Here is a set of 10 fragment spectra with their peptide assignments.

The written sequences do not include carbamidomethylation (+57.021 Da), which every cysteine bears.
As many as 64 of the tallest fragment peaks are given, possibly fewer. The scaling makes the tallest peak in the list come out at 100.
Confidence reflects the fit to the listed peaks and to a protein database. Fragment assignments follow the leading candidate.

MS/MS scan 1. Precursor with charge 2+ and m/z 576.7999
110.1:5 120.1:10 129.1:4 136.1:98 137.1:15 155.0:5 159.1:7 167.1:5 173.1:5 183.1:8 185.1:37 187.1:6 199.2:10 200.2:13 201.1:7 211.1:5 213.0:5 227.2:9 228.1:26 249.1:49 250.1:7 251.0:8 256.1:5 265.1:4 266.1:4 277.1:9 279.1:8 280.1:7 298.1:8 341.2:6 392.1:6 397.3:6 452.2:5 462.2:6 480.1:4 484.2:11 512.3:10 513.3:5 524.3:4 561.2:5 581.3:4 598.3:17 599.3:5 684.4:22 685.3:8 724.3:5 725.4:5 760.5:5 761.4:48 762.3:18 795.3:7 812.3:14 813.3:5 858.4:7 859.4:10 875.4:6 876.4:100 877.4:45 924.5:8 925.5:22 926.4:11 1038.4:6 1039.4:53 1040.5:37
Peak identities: 185.1 y1 +R(+10.01); 298.1 y2 +I; 397.3 y3 +V; 484.2 y4 +S; 598.3 y5 +N; 761.4 y6 +Y; 876.4 y7 +D; 1039.4 y8 +Y; 277.1 b2 +IY; 392.1 b3 +D; 167.1 y1-H2O; 581.3 y5-NH3; 858.4 y7-H2O; 859.4 y7-NH3; 249.1 a2; 136.1 immonium Y; 599.3 y5 iso1; 762.3 y6 iso1; 877.4 y7 iso1; 1040.5 y8 iso1
Peptide candidates:
#1 IYDYNSVIR(+10.01) (confidence 99%)
Theoretical neutral mass: 1151.5850 Da; Backbone bonds with an ion: 8 of 8; Protein match: Sorting nexin-9 (SNX9, Q9Y5X1); Observed mass: 1151.585 Da; Residues whose order the peaks leave open: none

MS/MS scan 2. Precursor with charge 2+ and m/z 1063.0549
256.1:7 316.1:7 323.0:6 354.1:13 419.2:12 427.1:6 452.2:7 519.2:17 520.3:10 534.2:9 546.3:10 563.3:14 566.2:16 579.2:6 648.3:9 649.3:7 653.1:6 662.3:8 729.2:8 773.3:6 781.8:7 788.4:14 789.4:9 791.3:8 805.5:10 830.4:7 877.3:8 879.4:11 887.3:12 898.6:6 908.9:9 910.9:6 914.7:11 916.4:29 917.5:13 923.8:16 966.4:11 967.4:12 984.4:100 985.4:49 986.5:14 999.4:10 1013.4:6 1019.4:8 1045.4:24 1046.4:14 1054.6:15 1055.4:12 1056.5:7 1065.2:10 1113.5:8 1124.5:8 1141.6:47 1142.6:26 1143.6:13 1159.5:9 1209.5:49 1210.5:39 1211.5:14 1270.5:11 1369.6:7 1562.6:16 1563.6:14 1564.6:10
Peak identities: 256.1 y2 +TK(+8.01); 419.2 y3 +Y; 534.2 y4 +D; 662.3 y5 +Q; 887.3 y7 +PQ; 984.4 y8 +P; 1055.4 y9 +A; 1209.5 y11 +PG; 1562.6 y14 +PQQ; 781.8 y14^2; 563.3 b5; 788.4 b7 +PQ; 916.4 b8 +Q; 1013.4 b9 +P; 1141.6 b11 +GA; 773.3 y6-NH3; 966.4 y8-H2O; 967.4 y8-NH3; 519.2 y9-H2O^2; 546.3 b5-NH3; 898.6 b8-H2O; 1124.5 b11-NH3; 1113.5 a11; 789.4 b7 iso1; 917.5 b8 iso1; 985.4 y8 iso1; 1056.5 y9 iso1; 1142.6 b11 iso1; 1210.5 y11 iso1; 1563.6 y14 iso1
Peptide candidates:
#1 K(+8.01)IGQQPQQPGAPPQQDYTK(+8.01) (confidence 99%)
Theoretical neutral mass: 2124.0935 Da; Backbone bonds with an ion: 11 of 18; Protein match: Far upstream element-binding protein 2 (KHSRP, Q92945); Observed mass: 2124.095 Da; Residues whose order the peaks leave open: K1-Q5, P6-Q7, P13-Q14, T18-K19

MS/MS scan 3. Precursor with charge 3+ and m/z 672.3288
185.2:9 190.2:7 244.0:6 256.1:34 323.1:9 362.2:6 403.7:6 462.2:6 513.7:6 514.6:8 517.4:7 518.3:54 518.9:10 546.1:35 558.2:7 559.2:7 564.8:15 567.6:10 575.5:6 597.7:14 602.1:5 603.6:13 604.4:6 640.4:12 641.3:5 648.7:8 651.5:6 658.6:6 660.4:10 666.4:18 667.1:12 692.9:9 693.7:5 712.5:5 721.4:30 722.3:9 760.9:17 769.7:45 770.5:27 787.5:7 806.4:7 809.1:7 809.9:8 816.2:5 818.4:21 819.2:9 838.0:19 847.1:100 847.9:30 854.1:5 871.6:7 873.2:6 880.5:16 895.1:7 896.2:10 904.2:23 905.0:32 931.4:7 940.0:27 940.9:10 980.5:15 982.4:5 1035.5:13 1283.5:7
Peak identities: 185.2 y1 +R(+10.01); 256.1 y2 +A; 640.4 y6; 806.4 y7 +R(+10.01); 403.7 y7^2; 1035.5 y10 +GGD; 518.3 y10^2; 692.9 y13^2 +PHD; 721.4 y14^2 +G; 769.7 y15^2 +P; 513.7 y15^3; 818.4 y16^2 +P; 546.1 y16^3; 847.1 y17^2 +G; 603.6 y18^3 +D; 940.0 y19^2 +A; 323.1 b3 +K(+8.01)AD; 980.5 b10; 816.2 b17^2; 880.5 b18^2 +E; 712.5 y14-H2O^2; 760.9 y15-H2O^2; 838.0 y17-H2O^2; 190.2 b2-H2O; 362.2 b4-H2O; 871.6 b18-H2O^2; 666.4 p-H2O^3; 641.3 y6 iso1
Peptide candidates:
#1 K(+8.01)ADGPPGPHDGGDR(+10.01)PSAEAR(+10.01) (confidence 99%)
Theoretical neutral mass: 2013.9611 Da; Backbone bonds with an ion: 13 of 19; Protein match: TBC1 domain family member 10B (TBC1D10B, Q4KMP7); Observed mass: 2013.965 Da; Residues whose order the peaks leave open: P8-D10, G11-D13, P15-A17

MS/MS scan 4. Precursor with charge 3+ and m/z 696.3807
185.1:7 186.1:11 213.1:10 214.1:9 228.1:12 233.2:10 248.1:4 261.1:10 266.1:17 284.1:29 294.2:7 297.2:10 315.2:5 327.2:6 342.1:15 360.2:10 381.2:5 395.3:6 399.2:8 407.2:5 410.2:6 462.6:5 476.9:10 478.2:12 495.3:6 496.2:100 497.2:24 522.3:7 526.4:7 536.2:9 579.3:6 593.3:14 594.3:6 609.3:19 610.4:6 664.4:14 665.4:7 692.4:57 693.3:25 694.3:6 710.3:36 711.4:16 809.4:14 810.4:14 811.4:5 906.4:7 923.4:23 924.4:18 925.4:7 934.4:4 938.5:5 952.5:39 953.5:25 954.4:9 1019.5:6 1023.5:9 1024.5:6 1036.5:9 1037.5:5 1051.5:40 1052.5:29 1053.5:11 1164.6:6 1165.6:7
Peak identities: 284.1 y2 +EK(+8.01); 496.2 y4 +PD; 609.3 y5 +L; 710.3 y6 +T; 809.4 y7 +V; 923.4 y8 +N; 1036.5 y9 +I; 536.2 b5; 593.3 b6 +G; 297.2 b6^2; 692.4 b7 +V; 395.3 b8^2 +P; 952.5 b9 +Y; 476.9 b9^2; 1051.5 b10 +V; 526.4 b10^2; 1164.6 b11 +I; 266.1 y2-H2O; 478.2 y4-H2O; 906.4 y8-NH3; 1019.5 y9-NH3; 934.4 b9-H2O; 664.4 a7; 497.2 y4 iso1; 594.3 b6 iso1; 610.4 y5 iso1; 711.4 y6 iso1; 953.5 b9 iso1; 1037.5 y9 iso1; 1052.5 b10 iso1
Peptide candidates:
#1 GIDIHGVPYVINVTLPDEK(+8.01) (confidence 99%)
Theoretical neutral mass: 2086.1190 Da; Backbone bonds with an ion: 12 of 18; Protein match: ATP-dependent RNA helicase DDX1 (DDX1, Q92499); Observed mass: 2086.120 Da; Residues whose order the peaks leave open: G1-H5, P16-D17, E18-K19

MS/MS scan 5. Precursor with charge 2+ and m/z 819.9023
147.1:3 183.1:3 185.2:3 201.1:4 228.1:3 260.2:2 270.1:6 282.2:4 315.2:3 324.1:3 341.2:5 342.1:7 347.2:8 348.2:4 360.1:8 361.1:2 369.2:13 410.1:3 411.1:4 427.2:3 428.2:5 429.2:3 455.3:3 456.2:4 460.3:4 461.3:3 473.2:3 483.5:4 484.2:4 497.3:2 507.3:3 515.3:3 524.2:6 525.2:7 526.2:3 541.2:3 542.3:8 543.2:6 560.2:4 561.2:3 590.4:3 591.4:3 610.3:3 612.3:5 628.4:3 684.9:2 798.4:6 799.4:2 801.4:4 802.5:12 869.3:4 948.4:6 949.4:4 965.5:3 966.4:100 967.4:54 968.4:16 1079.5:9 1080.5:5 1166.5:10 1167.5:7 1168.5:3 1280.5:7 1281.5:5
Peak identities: 185.2 y1 +R(+10.01); 282.2 y2 +P; 369.2 y3 +S; 484.2 y4 +D; 612.3 y5 +Q; 798.4 y7 +GE; 869.3 y8 +A; 966.4 y9 +P; 1079.5 y10 +L; 1166.5 y11 +S; 1280.5 y12 +N; 201.1 b2 +LS; 473.2 b5 +SAN; 560.2 b6 +S; 948.4 y9-H2O; 183.1 b2-H2O; 270.1 b3-H2O; 341.2 b4-H2O; 455.3 b5-H2O; 456.2 b5-NH3; 542.3 b6-H2O; 260.2 a3; 799.4 y7 iso1; 967.4 y9 iso1; 1080.5 y10 iso1; 1167.5 y11 iso1; 1281.5 y12 iso1
Peptide candidates:
#1 LSSANSLPAGEQDSPR(+10.01) (confidence 99%)
Theoretical neutral mass: 1637.7884 Da; Backbone bonds with an ion: 12 of 15; Protein match: Rho GTPase-activating protein 6 (ARHGAP6, O43182); Observed mass: 1637.790 Da; Residues whose order the peaks leave open: L1-S2, S3-A4, G10-E11

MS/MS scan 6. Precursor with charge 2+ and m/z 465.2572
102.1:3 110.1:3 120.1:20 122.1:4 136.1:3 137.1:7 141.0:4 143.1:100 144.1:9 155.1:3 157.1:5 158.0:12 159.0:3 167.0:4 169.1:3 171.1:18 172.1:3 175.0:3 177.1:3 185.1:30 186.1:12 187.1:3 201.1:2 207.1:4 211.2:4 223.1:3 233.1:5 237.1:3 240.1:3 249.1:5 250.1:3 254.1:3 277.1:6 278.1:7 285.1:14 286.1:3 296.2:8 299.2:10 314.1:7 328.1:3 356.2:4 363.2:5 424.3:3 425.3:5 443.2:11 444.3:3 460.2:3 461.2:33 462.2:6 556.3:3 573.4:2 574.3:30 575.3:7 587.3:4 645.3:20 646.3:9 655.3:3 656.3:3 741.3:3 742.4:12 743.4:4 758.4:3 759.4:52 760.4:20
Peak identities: 185.1 y1 +R(+10.01); 314.1 y2 +E; 461.2 y3 +F; 574.3 y4 +I; 645.3 y5 +A; 759.4 y6 +N; 171.1 b2 +GI; 285.1 b3 +N; 356.2 b4 +A; 167.0 y1-H2O; 296.2 y2-H2O; 443.2 y3-H2O; 556.3 y4-H2O; 742.4 y6-NH3; 143.1 a2; 328.1 a4; 120.1 immonium F; 462.2 y3 iso1; 575.3 y4 iso1; 646.3 y5 iso1; 743.4 y6-NH3 iso1; 760.4 y6 iso1
Peptide candidates:
#1 GINAIFER(+10.01) (confidence 99%)
Theoretical neutral mass: 928.5006 Da; Backbone bonds with an ion: 6 of 7; Protein match: Pre-mRNA-splicing factor CWC22 homolog (CWC22, Q9HCG8); Observed mass: 928.500 Da; Residues whose order the peaks leave open: G1-I2

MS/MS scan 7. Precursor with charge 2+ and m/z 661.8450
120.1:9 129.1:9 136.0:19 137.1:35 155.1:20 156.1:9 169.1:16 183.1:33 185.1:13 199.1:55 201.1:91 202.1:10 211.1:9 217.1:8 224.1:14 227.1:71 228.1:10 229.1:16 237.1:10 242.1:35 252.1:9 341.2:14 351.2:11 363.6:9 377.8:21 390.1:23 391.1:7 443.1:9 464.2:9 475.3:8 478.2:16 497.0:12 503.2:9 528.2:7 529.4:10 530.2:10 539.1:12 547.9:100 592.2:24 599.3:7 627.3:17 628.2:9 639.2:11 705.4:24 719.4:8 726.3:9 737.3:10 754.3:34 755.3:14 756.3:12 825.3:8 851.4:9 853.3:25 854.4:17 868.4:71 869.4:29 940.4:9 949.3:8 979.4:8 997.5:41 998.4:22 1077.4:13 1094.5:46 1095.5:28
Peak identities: 155.1 y1 +K(+8.01); 242.1 y2 +S; 341.2 y3 +V; 478.2 y4 +H; 592.2 y5 +N; 705.4 y6 +L; 868.4 y7 +Y; 997.5 y8 +E; 1094.5 y9 +P; 547.9 y9^2; 229.1 b2 +EV; 137.1 y1-H2O; 224.1 y2-H2O; 851.4 y7-NH3; 211.1 b2-H2O; 201.1 a2; 136.0 immonium Y; 869.4 y7 iso1; 998.4 y8 iso1; 1095.5 y9 iso1
Peptide candidates:
#1 EVPEYLNHVSK(+8.01) (confidence 99%)
Theoretical neutral mass: 1321.6758 Da; Backbone bonds with an ion: 9 of 10; Protein match: Cullin-4A (CUL4A, Q13619); Observed mass: 1321.675 Da; Residues whose order the peaks leave open: E1-V2

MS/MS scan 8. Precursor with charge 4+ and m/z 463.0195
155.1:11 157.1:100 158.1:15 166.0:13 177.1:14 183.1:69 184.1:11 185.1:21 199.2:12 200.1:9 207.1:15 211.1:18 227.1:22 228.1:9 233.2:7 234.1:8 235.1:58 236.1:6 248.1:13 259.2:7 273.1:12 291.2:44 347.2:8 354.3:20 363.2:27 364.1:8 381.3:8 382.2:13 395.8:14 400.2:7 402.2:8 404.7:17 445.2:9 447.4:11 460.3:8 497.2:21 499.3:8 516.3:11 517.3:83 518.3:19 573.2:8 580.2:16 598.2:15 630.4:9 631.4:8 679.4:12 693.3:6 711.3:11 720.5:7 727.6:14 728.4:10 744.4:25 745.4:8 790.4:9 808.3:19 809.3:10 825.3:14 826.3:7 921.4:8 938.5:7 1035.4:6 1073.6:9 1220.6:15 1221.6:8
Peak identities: 155.1 y1 +K(+8.01); 291.2 y2 +K(+8.01); 517.3 y4 +PE; 259.2 y4^2; 630.4 y5 +L; 744.4 y6 +N; 1073.6 y9 +DTI; 1220.6 y10 +F; 679.4 y11^2 +H; 185.1 b2 +AL; 497.2 b9^2; 273.1 y2-H2O; 499.3 y4-H2O; 157.1 a2; 518.3 y4 iso1; 745.4 y6 iso1; 1221.6 y10 iso1
Peptide candidates:
#1 ALPLPHFDTINLPEK(+8.01)K(+8.01) (confidence 99%)
Theoretical neutral mass: 1848.0480 Da; Backbone bonds with an ion: 10 of 15; Protein match: Targeting protein for Xklp2 (TPX2, Q9ULW0); Observed mass: 1848.049 Da; Residues whose order the peaks leave open: A1-L2, P3-P5, D8-T9, P13-E14

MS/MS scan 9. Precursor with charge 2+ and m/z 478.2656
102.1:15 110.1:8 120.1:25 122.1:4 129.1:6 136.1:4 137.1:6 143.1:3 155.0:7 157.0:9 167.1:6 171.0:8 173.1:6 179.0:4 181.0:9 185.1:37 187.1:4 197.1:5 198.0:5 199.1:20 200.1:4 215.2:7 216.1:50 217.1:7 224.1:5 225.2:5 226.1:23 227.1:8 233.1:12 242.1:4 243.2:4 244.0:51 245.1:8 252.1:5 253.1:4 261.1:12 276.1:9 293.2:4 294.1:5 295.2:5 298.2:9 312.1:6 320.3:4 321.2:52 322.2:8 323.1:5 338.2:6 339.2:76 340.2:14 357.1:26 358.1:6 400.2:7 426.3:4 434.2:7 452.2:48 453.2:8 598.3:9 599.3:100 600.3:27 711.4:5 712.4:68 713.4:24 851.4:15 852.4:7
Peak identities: 185.1 y1 +R(+10.01); 242.1 y2 +G; 339.2 y3 +P; 452.2 y4 +L; 599.3 y5 +F; 712.4 y6 +L; 244.0 b2 +NE; 357.1 b3 +L; 167.1 y1-H2O; 224.1 y2-H2O; 321.2 y3-H2O; 434.2 y4-H2O; 226.1 b2-H2O; 216.1 a2; 120.1 immonium F; 358.1 b3 iso1; 453.2 y4 iso1; 713.4 y6 iso1
Peptide candidates:
#1 NELFLPGR(+10.01) (confidence 99%)
Theoretical neutral mass: 954.5162 Da; Backbone bonds with an ion: 6 of 7; Protein match: Protein Red (IK, Q13123); Observed mass: 954.517 Da; Residues whose order the peaks leave open: N1-E2

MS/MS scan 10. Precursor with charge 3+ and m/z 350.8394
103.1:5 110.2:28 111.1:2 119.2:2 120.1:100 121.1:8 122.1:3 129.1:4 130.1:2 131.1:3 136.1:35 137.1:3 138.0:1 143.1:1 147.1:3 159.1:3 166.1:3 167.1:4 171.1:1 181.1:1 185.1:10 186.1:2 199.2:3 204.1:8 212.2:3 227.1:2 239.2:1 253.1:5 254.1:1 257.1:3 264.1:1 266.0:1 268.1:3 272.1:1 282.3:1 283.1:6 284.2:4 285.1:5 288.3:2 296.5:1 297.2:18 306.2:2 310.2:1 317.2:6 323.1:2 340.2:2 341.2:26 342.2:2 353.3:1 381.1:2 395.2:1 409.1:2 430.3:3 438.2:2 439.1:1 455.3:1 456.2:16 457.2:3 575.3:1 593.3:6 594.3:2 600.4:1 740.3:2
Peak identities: 185.1 y1 +R(+10.01); 341.2 y3 +GV; 456.2 y4 +D; 593.3 y5 +H; 297.2 y5^2; 167.1 y1-H2O; 438.2 y4-H2O; 283.1 a2; 110.2 immonium H; 120.1 immonium F; 136.1 immonium Y; 457.2 y4 iso1; 594.3 y5 iso1
Peptide candidates:
#1 FYFHDGVR(+10.01) (confidence 99%)
Theoretical neutral mass: 1049.4958 Da; Backbone bonds with an ion: 4 of 7; Protein match: Importin-5 (IPO5, O00410); Observed mass: 1049.496 Da; Residues whose order the peaks leave open: F1-F3, G6-V7

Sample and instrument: The sample originates from Homo sapiens. Measured on Orbitrap Fusion. Fragment tolerance: 0.5 m/z.